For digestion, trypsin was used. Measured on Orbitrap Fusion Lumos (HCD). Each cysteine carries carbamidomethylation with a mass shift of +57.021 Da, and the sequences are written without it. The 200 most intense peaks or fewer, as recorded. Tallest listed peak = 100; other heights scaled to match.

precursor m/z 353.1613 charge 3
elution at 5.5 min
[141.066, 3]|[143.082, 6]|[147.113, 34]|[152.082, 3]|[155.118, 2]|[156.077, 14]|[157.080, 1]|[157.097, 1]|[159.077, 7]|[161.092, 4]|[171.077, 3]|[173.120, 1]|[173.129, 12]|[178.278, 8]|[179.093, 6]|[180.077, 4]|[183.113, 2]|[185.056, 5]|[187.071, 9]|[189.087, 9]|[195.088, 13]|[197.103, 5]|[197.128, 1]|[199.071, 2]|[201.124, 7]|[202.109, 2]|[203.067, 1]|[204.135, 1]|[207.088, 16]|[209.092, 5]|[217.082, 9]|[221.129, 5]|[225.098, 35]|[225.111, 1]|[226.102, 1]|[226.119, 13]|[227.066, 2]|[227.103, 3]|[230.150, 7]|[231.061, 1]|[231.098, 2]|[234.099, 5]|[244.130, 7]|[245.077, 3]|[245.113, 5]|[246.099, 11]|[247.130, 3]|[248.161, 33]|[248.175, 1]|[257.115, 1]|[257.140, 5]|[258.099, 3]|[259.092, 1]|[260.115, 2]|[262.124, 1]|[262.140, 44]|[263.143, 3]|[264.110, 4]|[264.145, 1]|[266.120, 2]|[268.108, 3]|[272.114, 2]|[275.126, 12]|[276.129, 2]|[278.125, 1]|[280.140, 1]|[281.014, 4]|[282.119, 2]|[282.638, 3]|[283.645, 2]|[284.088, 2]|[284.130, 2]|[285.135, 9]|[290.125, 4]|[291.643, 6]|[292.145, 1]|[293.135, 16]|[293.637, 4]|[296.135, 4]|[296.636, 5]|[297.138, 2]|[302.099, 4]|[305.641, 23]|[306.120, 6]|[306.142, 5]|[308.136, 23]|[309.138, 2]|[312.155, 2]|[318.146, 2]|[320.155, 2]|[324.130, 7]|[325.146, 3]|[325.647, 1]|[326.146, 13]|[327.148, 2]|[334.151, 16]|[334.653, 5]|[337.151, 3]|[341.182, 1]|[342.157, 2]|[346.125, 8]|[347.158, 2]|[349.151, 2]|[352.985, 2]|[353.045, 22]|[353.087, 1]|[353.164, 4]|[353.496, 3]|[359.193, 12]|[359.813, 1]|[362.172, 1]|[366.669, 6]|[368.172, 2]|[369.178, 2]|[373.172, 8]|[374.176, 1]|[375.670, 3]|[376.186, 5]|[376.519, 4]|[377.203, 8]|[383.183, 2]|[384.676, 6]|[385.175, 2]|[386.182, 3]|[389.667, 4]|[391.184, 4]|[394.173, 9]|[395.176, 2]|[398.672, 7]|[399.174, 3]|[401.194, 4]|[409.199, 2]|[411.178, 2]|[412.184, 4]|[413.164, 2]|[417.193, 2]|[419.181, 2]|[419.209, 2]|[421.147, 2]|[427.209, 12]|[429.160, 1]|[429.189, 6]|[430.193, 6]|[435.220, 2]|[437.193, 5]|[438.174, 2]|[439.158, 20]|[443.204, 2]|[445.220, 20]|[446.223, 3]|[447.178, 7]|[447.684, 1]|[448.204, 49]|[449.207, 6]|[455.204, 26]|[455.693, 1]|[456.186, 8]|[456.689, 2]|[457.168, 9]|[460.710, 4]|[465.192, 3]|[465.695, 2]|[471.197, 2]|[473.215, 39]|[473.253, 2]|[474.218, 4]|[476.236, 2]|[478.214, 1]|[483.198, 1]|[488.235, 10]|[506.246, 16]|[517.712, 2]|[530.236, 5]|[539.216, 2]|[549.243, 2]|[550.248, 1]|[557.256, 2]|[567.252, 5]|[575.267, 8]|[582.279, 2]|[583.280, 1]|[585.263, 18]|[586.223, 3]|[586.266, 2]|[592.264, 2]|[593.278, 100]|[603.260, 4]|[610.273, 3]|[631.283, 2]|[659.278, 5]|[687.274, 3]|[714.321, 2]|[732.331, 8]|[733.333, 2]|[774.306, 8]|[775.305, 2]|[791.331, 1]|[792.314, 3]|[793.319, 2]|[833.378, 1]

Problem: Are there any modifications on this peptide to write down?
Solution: No modifications to list.

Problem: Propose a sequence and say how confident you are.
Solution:
1) HSTFHGEDK [confident, 99%]

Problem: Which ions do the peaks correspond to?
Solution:
y4 448.204
y2 262.140
b4 473.215
b2 225.098
y1 147.113
b4-H2O 455.204
b5(2+) 305.641
b3-H2O 308.136
int(HGED) 439.158
a4 445.220
y5 585.263
b2-H2O 207.088
y5(2+) 293.135
b6(2+) 334.151
int(HG) 195.088
b3 326.146
int(FH) 285.135
int(GE) 187.071
int(ED-CO) 217.082
int(ST) 189.087
y3-H2O 373.172
y6 732.331
b8(2+) 456.186
int(GE-CO) 159.077
y2-H2O 244.130
int(HGE) 324.130
b8-H2O(2+) 447.178
b7(2+) 398.672
y4 iso1 449.207
int(HGE-H2O) 306.120
y4-H2O 430.193
y6(2+) 366.669
y2-NH3 245.113
b5(2+) iso1 306.142
b6(2+) iso1 334.653
y5-H2O 567.252
int(FH-CO) 257.140
b5-H2O(2+) 296.636
a2 197.103
int(ST-CO) 161.092
parent(3+) 353.164
b4 iso1 474.218
b7-H2O(2+) 389.667
y3 391.184
int(GED) 302.099
y8(2+) 460.710
y5(2+) iso1 293.637
int(TFH) 386.182
b6-H2O(2+) 325.146
int(ED) 245.077
y2 iso1 263.143
a4 iso1 446.223
b5 610.273
parent(3+) iso1 353.496
b7(2+) iso1 399.174
int(ST-H2O) 171.077
y6 iso1 733.333
b8(2+) iso1 456.689
y5 iso1 586.266
y5-H2O(2+) 284.130
int(TFH-H2O) 368.172
int(FHGE) 471.197
b5-H2O 592.264
int(FHG) 342.157
b5-H2O(2+) iso1 297.138
b3-H2O iso1 309.138
a5 582.279
int(GED-H2O) 284.088
y6-H2O 714.321
y7(2+) 417.193
b3 iso1 327.148
int(ED-H2O) 227.066
int(TFHG) 443.204
parent-H2O(3+) 347.158
b2 iso1 226.102
y3-H2O iso1 374.176
y7 833.378
y2 iso2 264.145
a5 iso1 583.280
b6-H2O(2+) iso1 325.647

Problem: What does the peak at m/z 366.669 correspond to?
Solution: m/z 366.669: y6(2+), the last 6 residues (FHGEDK), charge 2+.

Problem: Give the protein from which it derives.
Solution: Stromal interaction molecule 1 (STIM1, Q13586, Homo sapiens), residues 105 to 113; it is shared, with other genes numbering 1.

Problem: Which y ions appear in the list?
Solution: y1, y2, y3, y4, y5, y6, y7 and y8.